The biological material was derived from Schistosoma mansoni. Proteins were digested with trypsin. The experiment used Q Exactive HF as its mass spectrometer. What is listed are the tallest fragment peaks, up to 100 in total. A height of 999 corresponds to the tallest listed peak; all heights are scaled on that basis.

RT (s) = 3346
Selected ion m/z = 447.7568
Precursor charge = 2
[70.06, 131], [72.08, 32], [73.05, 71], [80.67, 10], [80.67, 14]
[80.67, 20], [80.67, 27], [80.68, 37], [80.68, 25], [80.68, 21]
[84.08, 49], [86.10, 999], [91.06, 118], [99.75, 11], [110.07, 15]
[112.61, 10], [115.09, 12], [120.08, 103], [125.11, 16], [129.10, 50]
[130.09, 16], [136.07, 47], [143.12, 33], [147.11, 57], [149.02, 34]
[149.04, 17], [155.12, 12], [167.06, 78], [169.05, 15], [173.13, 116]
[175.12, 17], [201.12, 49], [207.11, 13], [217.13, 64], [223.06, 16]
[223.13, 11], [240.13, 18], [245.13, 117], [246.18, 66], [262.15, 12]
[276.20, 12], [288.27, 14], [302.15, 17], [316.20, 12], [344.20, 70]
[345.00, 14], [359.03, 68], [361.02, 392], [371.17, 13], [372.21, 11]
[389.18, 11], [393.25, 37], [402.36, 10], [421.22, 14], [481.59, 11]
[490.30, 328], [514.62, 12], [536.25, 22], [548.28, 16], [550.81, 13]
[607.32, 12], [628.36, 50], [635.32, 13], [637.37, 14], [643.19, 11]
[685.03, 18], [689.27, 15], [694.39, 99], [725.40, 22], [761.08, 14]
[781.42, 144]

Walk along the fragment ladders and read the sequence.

The precursor ion (m/z 447.7568, charge 2+) has a neutral mass of 893.499 Da.

y ladder, starting at 19.018 for water plus a proton, read from the C-terminus:
y1 147.11: +128.09 = K
y2 246.18: +99.07 = V
y3 393.25: +147.07 = F
y4 490.30: +97.05 = P
y5 637.37: +147.07 = F
y6 694.39: +57.02 = G
y7 781.42: +87.03 = S
Intact peptide (MH+) less the final y ion: 113.09 = L/I

It matches LSGFPFVK, which is 893.501 Da by calculation. The mass differences alone cannot distinguish L from I.

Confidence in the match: very high
Interpreted peaks: 147.11 = y1 | 246.18 = y2 | 393.25 = y3 | 490.30 = y4 | 637.37 = y5 | 694.39 = y6 | 781.42 = y7 | 201.12 = b2 | 129.10 = y1-H2O | 130.09 = y1-NH3 | 240.13 = b3-H2O | 173.13 = a2 | 217.13 = int. FP-CO | 245.13 = int. FP | 302.15 = int. GFP | 344.20 = int. PFV | 389.18 = int. SGFP | 70.06 = P immonium | 72.08 = V immonium | 84.08 = K-NH3 immonium | 86.10 = L/I immonium | 120.08 = F immonium